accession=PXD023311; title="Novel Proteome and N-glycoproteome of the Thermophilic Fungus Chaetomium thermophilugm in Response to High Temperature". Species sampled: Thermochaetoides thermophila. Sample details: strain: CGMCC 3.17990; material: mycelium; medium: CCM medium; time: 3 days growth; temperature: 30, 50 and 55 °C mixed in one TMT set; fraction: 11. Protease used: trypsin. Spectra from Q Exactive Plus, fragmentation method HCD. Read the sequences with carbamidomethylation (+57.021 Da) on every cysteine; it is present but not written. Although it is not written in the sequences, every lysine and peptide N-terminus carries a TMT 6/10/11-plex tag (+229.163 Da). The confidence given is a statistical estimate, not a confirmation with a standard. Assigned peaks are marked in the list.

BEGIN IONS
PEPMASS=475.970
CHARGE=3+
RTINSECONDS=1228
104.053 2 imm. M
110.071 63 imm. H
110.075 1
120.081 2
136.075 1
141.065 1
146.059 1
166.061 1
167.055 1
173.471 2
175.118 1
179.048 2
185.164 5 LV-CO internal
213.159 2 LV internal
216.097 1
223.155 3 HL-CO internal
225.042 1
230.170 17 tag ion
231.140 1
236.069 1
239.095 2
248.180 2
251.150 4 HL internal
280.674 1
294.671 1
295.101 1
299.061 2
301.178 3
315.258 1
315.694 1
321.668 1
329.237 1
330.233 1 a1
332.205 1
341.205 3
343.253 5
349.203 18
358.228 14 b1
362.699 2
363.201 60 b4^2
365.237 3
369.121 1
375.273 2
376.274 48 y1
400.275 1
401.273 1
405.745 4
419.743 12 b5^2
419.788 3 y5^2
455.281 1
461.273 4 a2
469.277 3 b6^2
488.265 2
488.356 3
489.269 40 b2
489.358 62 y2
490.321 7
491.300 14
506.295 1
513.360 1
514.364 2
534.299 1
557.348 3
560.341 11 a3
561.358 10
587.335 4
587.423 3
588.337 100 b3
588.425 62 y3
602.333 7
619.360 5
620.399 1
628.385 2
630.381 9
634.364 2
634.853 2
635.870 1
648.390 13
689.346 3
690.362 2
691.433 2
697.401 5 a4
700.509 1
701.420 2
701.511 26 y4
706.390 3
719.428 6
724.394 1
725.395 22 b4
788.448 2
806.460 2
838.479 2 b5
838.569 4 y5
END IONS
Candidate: QMVHLVIK
Est. probability: 99%
Formula: C60[13C]8H118N14[15N]2O14S
Taxon: Chaetomium thermophilum
Neutral mass: 1424.888 Da
Order not fixed by the main ion series: none